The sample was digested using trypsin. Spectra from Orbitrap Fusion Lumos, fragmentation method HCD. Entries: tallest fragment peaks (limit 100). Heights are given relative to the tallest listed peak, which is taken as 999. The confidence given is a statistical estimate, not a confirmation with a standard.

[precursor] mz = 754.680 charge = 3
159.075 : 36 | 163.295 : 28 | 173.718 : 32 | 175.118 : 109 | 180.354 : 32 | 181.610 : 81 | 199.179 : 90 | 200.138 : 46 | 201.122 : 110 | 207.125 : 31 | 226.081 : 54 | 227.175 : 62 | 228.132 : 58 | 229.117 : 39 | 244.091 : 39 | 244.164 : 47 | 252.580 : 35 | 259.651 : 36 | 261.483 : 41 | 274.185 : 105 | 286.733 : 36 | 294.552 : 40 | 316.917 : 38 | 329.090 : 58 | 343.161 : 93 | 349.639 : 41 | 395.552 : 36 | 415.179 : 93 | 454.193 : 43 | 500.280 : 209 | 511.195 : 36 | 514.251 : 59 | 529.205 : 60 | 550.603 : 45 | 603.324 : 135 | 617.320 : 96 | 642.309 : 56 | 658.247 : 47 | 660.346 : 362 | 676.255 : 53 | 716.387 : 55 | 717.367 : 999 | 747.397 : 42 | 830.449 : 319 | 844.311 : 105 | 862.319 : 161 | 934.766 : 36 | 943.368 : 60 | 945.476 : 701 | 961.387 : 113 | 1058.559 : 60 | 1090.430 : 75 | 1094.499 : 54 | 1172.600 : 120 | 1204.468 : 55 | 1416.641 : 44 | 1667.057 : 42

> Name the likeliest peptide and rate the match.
{"EGC[+57.0215]SLEDAVENIDIGGPTMVR": 0.99}

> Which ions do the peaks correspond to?
a2 = 159.075; y1 = 175.118; int. NI-CO = 200.138; int. SL = 201.122; int. EN-H2O = 226.081; int. NI = 228.132; int. VE = 229.117; int. EN = 244.091; y2 = 274.185; b3-H2O = 329.090; int. VEN = 343.161; int. EDAV = 415.179; b5-H2O = 529.205; y5 = 603.324; b6-H2O = 658.247; y6 = 660.346; b6 = 676.255; y7 = 717.367; y8 = 830.449; b8-H2O = 844.311; b8 = 862.319; b9-H2O = 943.368; y9 = 945.476; b9 = 961.387; y10 = 1058.559; b10 = 1090.430; y11 = 1172.600; b11 = 1204.468

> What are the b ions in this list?
b6, b8, b9, b10 and b11.

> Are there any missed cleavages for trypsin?
It has none.

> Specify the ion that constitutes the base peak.
The m/z 717.367 peak is y7, meaning the last 7 residues (GGPTMVR), charge 1+.

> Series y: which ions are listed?
y1, y2, y5, y6, y7, y8, y9, y10 and y11.